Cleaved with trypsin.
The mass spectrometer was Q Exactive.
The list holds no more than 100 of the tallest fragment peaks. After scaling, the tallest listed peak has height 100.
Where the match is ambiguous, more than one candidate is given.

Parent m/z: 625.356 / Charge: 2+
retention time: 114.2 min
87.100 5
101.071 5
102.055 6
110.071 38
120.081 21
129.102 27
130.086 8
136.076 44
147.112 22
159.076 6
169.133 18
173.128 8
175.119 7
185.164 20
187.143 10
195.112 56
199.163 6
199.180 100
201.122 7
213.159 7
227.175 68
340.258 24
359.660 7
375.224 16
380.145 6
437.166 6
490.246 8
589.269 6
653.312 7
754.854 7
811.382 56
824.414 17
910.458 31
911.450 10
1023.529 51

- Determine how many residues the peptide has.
  Peptide length = 11 residues.

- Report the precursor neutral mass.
  With 1.00728 as the proton mass, (m/z − 1.00728) × 2 = 1248.697 Da.

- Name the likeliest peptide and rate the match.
  IILVGTYDLDK 99%

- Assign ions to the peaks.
  y1 147.112, y3 375.224, y4 490.246, y5 653.312, y7 811.382, y8 910.458, y9 1023.529, b2 227.175, b3 340.258, y1-H2O 129.102, y1-NH3 130.086, a2 199.180, internal-GT 159.076, internal-LV-CO 185.164, internal-LV 213.159, internal-TYD 380.145, internal-GTYD 437.166, imm Y 136.076

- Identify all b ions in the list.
  b2 and b3.